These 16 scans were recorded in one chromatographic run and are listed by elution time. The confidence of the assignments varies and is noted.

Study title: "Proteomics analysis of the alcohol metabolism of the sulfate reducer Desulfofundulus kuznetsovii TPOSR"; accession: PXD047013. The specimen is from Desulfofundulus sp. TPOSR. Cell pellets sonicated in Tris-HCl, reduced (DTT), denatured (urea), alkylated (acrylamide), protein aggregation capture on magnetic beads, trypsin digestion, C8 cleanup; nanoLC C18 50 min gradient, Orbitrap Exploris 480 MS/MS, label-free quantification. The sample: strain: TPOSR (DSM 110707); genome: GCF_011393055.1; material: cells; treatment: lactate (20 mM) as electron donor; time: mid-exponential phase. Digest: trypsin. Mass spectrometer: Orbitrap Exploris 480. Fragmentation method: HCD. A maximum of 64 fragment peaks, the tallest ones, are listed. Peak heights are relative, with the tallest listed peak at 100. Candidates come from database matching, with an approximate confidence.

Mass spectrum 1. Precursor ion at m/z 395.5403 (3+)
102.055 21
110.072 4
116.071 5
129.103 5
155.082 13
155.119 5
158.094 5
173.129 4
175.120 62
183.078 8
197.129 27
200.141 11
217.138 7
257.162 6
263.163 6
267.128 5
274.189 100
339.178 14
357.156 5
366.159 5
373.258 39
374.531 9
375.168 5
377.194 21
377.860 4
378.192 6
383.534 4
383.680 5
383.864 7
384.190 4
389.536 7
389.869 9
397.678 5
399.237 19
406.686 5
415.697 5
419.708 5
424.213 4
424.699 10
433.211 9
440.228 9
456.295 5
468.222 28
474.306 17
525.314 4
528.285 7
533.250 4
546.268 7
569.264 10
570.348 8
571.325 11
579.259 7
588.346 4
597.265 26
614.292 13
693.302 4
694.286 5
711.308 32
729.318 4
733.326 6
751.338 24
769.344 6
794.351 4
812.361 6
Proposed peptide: EAREE(-h2o)NTVVR (confidence 45%); or EARE(-h2o)ENTVVR (confidence 40%)
The doubt is over which residue is modified.
Fragment annotation for the leading candidate: a1 102.055; y1-NH3 158.094; y1 175.120; b2-H2O 183.078; y2-NH3 257.162; y2 274.189; b3-H2O 339.178; y3 373.258; precursor-H2O^3+ 389.536; precursor-NH3^3+ 389.869; b7-H2O^2+ 397.678; b7^2+ 406.686; y4-H2O 456.295; b4-H2O 468.222; y4 474.306; y9^2+ 528.285; y5-NH3 571.325; b5-H2O 579.259; y5 588.346; b5 597.265; b6-H2O 693.302; b6-NH3 694.286; b6 711.308; b7-H2O 794.351; b7 812.361

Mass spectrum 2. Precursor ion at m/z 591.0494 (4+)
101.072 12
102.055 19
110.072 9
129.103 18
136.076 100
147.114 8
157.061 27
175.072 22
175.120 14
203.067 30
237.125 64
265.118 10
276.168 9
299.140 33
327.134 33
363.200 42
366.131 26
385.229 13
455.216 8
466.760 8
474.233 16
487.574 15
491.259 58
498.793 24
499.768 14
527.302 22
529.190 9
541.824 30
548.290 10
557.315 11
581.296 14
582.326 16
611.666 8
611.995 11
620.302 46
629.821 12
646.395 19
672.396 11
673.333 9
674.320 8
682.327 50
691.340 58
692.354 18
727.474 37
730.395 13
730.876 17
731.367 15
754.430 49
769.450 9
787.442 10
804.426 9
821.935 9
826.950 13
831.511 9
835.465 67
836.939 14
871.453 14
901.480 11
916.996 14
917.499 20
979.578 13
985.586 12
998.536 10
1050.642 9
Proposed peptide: unidentified

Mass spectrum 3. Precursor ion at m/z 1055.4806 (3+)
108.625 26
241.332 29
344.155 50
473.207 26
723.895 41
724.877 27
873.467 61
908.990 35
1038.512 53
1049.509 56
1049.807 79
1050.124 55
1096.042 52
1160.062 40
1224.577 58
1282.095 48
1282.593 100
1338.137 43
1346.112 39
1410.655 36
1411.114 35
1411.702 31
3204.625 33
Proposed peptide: TGGQEQDEEDEEAGIEAGDEIKEGTGSKVR picked at isotope +1 (confidence 90%)
Residues whose order the peaks leave open: T1-Q4, E9-E12, G14-E16, A17-R30
Fragment annotation: b4 344.155; b5 473.207; y14^2+ 723.895; y17^2+ 873.467; y18^2+ 908.990; y22^2+ 1160.062; y23^2+ 1224.577; y24^2+ 1282.095; y24^2+ M+1 1282.593; y25^2+ 1346.112; y26^2+ 1410.655

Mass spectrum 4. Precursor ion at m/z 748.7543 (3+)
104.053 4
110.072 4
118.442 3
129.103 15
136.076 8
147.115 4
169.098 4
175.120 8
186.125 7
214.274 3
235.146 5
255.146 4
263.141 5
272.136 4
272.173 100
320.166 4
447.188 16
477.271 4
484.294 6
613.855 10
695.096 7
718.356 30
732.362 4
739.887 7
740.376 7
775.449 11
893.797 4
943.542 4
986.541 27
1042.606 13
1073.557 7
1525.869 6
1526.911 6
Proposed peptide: VYGVTRVPAVKGQGIPAYDPR picked at isotope +1 (confidence 90%)
Residues whose order the peaks leave open: V1-Y2, V4-V7, P8-A9, K11-I15, P16-D19
Fragment annotation: Imm-Y 136.076; internal-PA 169.098; y1 175.120; internal-KG 186.125; a2 235.146; y2-NH3 255.146; b2 263.141; y2 272.173; b3 320.166; internal-PAYD 447.188; y6 718.356; b7 775.449; b9 943.542; b19^2+ 986.541; b10 1042.606

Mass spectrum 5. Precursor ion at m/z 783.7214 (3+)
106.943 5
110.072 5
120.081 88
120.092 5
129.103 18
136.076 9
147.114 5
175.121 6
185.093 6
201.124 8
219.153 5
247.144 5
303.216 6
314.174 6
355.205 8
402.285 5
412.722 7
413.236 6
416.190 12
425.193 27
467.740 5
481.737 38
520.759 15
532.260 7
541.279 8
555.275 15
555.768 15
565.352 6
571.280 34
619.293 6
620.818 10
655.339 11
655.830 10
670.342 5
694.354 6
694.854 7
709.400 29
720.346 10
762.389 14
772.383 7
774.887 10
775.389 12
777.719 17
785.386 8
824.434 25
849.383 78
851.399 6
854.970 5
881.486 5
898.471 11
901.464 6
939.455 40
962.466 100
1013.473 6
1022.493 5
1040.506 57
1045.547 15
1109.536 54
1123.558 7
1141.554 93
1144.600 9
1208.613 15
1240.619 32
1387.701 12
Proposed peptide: not identified

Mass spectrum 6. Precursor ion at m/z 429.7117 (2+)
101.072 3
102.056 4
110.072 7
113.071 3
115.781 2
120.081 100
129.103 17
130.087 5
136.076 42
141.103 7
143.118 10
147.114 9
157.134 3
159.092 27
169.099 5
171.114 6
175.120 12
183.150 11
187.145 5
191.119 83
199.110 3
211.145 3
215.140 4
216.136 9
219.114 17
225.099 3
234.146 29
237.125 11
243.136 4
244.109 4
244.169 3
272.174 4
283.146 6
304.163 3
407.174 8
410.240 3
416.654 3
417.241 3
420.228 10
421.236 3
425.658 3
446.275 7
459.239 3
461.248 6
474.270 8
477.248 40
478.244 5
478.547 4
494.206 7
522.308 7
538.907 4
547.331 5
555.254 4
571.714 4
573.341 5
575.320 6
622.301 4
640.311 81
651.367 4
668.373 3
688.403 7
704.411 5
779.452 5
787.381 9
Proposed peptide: AFYGWSK (confidence 99%)
Residues whose order the peaks leave open: none
Fragment annotation: Imm-F 120.081; y1-H2O 129.103; y1-NH3 130.087; Imm-Y 136.076; y1 147.114; Imm-W 159.092; a2 191.119; y2-H2O 216.136; b2 219.114; y2 234.146; internal-GW 244.109; internal-YGW 407.174; y3 420.228; y4-H2O 459.239; y4 477.248; internal-YGWS 494.206; y5-H2O 622.301; y5 640.311; y6 787.381

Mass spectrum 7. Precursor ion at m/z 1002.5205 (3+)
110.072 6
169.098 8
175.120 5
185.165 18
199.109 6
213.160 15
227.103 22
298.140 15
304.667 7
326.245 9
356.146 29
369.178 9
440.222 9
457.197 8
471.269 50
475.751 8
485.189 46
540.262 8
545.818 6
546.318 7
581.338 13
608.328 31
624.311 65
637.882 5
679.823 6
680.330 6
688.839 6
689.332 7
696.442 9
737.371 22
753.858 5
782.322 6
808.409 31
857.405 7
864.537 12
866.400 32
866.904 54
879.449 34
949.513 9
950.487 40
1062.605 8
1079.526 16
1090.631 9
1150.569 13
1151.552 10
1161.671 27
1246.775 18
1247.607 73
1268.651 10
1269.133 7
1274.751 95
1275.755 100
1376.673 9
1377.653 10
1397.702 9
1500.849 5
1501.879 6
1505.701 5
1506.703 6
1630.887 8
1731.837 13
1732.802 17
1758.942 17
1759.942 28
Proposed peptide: LVLVDRPAPEALPEEEPAEAAAEHPAGAR (confidence 75%)
Fragment annotation: Imm-H 110.072; internal-PA 169.098; y1 175.120; a2 185.165; internal-PE-CO 199.109; b2 213.160; internal-PE 227.103; internal-APE 298.140; y6^2+ 304.667; b3 326.245; internal-PEE 356.146; internal-APEA 369.178; y9^2+ 440.222; y5 471.269; y10^2+ 475.751; internal-PEEE 485.189; y11^2+ 540.262; b10^2+ 545.818; b10^2+ M+1 546.318; b11^2+ 581.338; y6 608.328; y13^2+ 624.311; b12^2+ 637.882; y14-H2O^2+ 679.823; y14-H2O^2+ M+1 680.330; y14^2+ 688.839; b6 696.442; y7 737.371; y8 808.409; y17-H2O^2+ 857.405; b8 864.537; y17^2+ 866.400; y17^2+ M+1 866.904; y9 879.449; y10 950.487; y11 1079.526; b10 1090.631; y12 1150.569; b11 1161.671; y13 1247.607; b12 1274.751; b12 M+1 1275.755; y14 1376.673; b14 1500.849; y15 1505.701; y15 M+1 1506.703; b16 1758.942; b16 M+1 1759.942

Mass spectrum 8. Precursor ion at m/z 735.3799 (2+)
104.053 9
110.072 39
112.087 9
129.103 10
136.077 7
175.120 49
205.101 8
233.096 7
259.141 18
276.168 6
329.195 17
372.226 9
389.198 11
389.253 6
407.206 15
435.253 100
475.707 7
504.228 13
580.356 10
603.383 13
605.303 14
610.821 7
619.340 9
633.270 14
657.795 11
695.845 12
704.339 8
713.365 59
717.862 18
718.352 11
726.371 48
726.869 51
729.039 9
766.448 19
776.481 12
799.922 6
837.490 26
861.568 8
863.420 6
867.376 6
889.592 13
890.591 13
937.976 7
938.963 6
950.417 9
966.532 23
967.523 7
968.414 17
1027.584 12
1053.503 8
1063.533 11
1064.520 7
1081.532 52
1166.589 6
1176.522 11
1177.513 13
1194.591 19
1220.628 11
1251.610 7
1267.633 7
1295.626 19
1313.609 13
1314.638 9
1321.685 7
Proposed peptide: no confident match

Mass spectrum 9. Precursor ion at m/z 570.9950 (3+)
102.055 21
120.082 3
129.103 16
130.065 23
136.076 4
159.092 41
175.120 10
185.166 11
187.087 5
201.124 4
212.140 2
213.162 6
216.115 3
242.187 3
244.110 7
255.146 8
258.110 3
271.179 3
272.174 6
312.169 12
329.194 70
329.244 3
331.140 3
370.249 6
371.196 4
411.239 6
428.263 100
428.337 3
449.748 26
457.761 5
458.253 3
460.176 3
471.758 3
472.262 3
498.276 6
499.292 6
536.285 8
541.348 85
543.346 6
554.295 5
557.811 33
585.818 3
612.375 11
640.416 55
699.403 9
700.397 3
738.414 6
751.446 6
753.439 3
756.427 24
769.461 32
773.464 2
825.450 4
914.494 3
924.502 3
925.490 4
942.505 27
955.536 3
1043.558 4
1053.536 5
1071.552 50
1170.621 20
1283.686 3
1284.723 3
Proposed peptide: KLQELSGWEVLVGPR (confidence 99%)
Residues whose order the peaks leave open: K1-L2
Fragment annotation: Imm-E 102.055; Imm-W 159.092; y1 175.120; internal-VL-CO 185.166; internal-LS 201.124; internal-VL 213.162; internal-GW-CO 216.115; b2 242.187; internal-GW 244.110; y2-NH3 255.146; internal-QE 258.110; y5^2+ 271.179; y2 272.174; y3-NH3 312.169; y3 329.194; internal-SGW 331.140; b3 370.249; internal-LQE 371.196; y4-NH3 411.239; y4 428.263; b8^2+ 471.758; b8^2+ M+1 472.262; y9-NH3^2+ 498.276; b4 499.292; b9^2+ 536.285; y5 541.348; b10^2+ 585.818; b5 612.375; y6 640.416; b6 699.403; b7-H2O 738.414; y7-H2O 751.446; b7 756.427; y7 769.461; b8-H2O 924.502; b8-NH3 925.490; b8 942.505; y8 955.536; a9 1043.558; b9-H2O 1053.536; b9 1071.552; b10 1170.621; b11 1283.686

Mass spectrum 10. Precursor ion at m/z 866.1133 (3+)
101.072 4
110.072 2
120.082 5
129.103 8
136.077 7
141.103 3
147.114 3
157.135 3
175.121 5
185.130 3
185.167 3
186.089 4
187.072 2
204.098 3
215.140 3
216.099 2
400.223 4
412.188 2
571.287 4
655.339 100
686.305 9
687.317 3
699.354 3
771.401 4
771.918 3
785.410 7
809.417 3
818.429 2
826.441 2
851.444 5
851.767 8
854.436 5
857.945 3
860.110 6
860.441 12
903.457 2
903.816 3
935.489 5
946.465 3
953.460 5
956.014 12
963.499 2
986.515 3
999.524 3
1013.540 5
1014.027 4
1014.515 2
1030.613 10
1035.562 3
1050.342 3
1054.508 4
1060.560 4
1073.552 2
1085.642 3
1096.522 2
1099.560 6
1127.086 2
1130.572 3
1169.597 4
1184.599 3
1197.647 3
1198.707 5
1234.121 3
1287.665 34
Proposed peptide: LD(me)RGDDFILLDVRTPEQFNYR (confidence 40%); or LDR(me)GDDFILLDVRTPEQFNYR (confidence 30%); or LDRGD(me)DFILLDVRTPEQFNYR (confidence 15%)
The doubt is over which residue is modified.
Fragment annotation for the leading candidate: Imm-Q 101.072; Imm-F 120.082; Imm-Y 136.077; y1 175.121; a2 215.140; b5 571.287; y10^2+ 655.339; b6 686.305; b13^2+ 771.918; y19^3+ 785.410; precursor-H2O^3+ 860.110; precursor-NH3^3+ 860.441; b16^2+ 935.489; b8 946.465; y7 953.460; y15^2+ 956.014; b17^2+ 999.524; y16^2+ 1013.540; y8 1054.508; y18^2+ 1099.560; b11 1287.665

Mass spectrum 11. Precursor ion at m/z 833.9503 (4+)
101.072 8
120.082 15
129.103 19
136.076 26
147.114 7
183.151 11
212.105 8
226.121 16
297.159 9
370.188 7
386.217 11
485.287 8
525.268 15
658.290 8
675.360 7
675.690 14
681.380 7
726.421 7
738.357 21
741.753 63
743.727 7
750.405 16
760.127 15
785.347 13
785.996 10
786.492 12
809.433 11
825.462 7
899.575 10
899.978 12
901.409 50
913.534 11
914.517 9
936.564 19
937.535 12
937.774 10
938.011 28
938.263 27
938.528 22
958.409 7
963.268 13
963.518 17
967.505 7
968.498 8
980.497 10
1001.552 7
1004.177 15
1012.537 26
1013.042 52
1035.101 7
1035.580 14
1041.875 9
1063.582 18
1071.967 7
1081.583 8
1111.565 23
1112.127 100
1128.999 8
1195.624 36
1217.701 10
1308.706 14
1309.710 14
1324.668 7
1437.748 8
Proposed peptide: TRYFLQTGLDIPQAIDPVDHDPIQIVPNR picked at isotope +1 (confidence 90%)
Residues whose order the peaks leave open: T1-L5, T7-G8, L9-D10, P12-Q13, A14-D16, P17-D21, P22-I23, Q24-I25, P27-R29
Fragment annotation: Imm-Q 101.072; Imm-F 120.082; Imm-Y 136.076; internal-PQA 297.159; y3 386.217; y4 485.287; internal-PQAID 525.268; y18^3+ 675.360; y18^3+ M+1 675.690; b5 681.380; y6 726.421; y13^2+ 750.405; b6 809.433; y16^2+ 899.978; y8 936.564; b8 967.505; y18^2+ 1012.537; y18^2+ M+1 1013.042; b10 1195.624; b11 1308.706; b11 M+1 1309.710

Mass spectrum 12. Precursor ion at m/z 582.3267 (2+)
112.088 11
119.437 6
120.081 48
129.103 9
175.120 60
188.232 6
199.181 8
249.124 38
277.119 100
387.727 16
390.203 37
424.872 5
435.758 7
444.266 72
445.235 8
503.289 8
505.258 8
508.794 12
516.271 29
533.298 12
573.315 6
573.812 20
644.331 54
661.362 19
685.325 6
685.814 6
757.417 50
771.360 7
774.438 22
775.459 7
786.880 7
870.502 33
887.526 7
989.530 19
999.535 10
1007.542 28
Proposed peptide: FEIIQAMRR (confidence 99%)
Residues whose order the peaks leave open: A6-R8
Fragment annotation: Imm-R-NH3 112.088; Imm-F 120.081; y1 175.120; a2 249.124; b2 277.119; y6^2+ 387.727; b3 390.203; y7-NH3^2+ 435.758; y7^2+ 444.266; y3-NH3 445.235; b4 503.289; y8^2+ 508.794; y4-NH3 516.271; y4 533.298; precursor-H2O^2+ 573.315; precursor-NH3^2+ 573.812; y5-NH3 644.331; y5 661.362; y6-NH3 757.417; y6 774.438; y7-NH3 870.502; y7 887.526; b8 989.530; y8-NH3 999.535

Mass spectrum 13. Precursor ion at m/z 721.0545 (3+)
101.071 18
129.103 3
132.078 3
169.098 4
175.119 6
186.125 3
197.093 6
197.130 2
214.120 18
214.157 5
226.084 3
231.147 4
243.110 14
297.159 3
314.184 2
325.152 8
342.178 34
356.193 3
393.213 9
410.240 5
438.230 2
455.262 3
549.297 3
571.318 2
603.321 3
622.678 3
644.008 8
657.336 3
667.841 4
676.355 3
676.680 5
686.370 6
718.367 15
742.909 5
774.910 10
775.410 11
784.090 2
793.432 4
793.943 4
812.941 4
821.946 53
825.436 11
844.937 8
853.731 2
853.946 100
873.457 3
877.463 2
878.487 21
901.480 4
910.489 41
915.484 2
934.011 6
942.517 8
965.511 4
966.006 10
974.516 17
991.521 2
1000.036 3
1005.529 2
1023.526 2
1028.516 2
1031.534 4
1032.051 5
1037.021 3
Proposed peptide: unknown

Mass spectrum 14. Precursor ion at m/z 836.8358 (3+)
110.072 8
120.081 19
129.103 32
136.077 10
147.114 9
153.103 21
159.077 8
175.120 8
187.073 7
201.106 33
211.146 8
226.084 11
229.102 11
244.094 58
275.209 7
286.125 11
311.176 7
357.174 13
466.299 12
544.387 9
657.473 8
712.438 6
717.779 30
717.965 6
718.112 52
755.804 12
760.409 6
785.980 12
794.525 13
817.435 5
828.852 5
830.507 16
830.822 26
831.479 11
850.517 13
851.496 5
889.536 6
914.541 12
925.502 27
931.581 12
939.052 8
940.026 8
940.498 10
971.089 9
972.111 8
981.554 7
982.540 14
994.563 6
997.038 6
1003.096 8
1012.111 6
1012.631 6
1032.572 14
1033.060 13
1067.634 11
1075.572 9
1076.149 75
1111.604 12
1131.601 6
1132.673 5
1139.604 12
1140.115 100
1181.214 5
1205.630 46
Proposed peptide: ENLPLLEKGIENLIHHIGIVKK picked at isotope +1 (confidence 99%)
Residues whose order the peaks leave open: E1-N2, P4-L5, E7-K8, I10-I14, G18-V20
Fragment annotation: Imm-H 110.072; y1-H2O 129.103; y1 147.114; b2-H2O 226.084; b2 244.094; y2 275.209; b3 357.174; y8^2+ 466.299; y5 544.387; y6 657.473; y19^3+ 717.779; y19^3+ M+1 718.112; y14^2+ 785.980; y7 794.525; precursor-H2O^3+ 830.507; precursor-NH3^3+ 830.822; y16^2+ 914.541; y8 931.581; y17^2+ 971.089; b17^2+ 982.540; b9 994.563; y19-NH3^2+ 1067.634; y19^2+ 1076.149; y21-NH3^2+ 1181.214

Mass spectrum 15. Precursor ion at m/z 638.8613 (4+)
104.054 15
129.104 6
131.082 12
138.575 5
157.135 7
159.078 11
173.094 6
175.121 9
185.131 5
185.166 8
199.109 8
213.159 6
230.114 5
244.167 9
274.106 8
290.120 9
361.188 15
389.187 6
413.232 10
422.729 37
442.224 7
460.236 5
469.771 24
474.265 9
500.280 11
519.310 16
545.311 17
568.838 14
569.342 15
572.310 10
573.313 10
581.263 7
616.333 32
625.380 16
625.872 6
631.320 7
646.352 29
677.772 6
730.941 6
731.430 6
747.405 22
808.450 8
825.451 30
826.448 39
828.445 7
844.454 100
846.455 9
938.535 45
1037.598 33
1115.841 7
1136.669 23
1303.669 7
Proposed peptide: unknown

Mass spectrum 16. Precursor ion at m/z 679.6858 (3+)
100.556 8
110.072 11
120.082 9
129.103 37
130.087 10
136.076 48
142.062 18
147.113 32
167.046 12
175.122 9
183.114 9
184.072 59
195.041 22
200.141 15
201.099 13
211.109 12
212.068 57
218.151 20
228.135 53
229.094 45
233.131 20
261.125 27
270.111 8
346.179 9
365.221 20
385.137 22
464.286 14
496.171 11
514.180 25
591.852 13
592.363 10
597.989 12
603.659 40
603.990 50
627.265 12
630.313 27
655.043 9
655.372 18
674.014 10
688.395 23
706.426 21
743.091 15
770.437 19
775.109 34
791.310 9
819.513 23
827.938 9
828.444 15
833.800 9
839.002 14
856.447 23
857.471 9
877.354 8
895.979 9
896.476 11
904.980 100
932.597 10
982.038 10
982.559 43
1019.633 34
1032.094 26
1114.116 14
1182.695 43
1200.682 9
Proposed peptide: no peptide assigned